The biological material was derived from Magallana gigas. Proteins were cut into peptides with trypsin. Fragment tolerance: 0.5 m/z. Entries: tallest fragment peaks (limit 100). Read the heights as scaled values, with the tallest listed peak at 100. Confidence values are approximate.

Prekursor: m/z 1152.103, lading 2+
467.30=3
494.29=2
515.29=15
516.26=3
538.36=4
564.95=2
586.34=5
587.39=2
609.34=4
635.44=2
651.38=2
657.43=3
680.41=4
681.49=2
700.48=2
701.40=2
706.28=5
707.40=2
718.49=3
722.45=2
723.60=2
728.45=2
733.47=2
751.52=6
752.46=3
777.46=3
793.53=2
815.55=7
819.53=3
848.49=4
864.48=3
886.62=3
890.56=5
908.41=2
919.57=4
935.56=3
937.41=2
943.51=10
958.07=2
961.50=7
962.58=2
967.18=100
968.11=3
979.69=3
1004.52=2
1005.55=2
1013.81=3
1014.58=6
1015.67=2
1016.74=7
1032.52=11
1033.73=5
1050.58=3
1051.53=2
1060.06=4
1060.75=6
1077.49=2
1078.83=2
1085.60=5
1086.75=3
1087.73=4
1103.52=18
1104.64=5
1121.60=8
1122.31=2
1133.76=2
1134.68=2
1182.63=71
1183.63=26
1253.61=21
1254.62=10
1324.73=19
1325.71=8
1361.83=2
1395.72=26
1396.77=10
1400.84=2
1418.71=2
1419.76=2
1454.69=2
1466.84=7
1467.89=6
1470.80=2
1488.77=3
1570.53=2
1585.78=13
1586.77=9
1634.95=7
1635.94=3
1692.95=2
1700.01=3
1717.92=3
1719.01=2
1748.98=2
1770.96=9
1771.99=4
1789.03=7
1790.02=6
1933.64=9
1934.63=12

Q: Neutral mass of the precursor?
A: Using (m/z − 1.00728) × 2, the mass is 2302.191 Da.

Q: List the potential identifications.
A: {"LASVPSGGPAAAAAPAAGASAAAPAEAK": 0.99}

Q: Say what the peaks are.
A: 515.29: y(5), 516.26: y(5) M+1, 586.34: y(6), 651.38: b(8)-H2O, 657.43: y(7), 728.45: y(8), 815.55: y(9), 819.53: b(10)-H2O, 886.62: y(10), 890.56: b(11)-H2O, 943.51: y(11), 961.50: b(12)-H2O, 962.58: b(12)-H2O M+1, 967.18: y(24)++, 979.69: b(12), 1014.58: y(12), 1015.67: y(12) M+1, 1016.74: y(25)++, 1032.52: b(13)-H2O, 1050.58: b(13), 1051.53: b(13) M+1, 1060.06: y(26)++, 1085.60: y(13), 1086.75: y(13) M+1, 1103.52: b(14)-H2O, 1104.64: b(14)-H2O M+1, 1121.60: b(14), 1182.63: y(14), 1183.63: y(14) M+1, 1253.61: y(15), 1254.62: y(15) M+1, 1324.73: y(16), 1325.71: y(16) M+1, 1395.72: y(17), 1396.77: y(17) M+1, 1466.84: y(18), 1467.89: y(18) M+1, 1470.80: b(19)-H2O, 1488.77: b(19), 1634.95: y(20), 1635.94: y(20) M+1, 1700.01: b(22)-H2O, 1717.92: b(22), 1719.01: b(22) M+1, 1770.96: b(23)-H2O, 1771.99: b(23)-H2O M+1, 1789.03: b(23), 1790.02: b(23) M+1

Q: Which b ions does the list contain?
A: b12, b13, b14, b19, b22 and b23.

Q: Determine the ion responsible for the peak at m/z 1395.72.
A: The peak at m/z 1395.72 belongs to y(17), i.e. the last 17 residues (AAAPAAGASAAAPAEAK), charge 1+.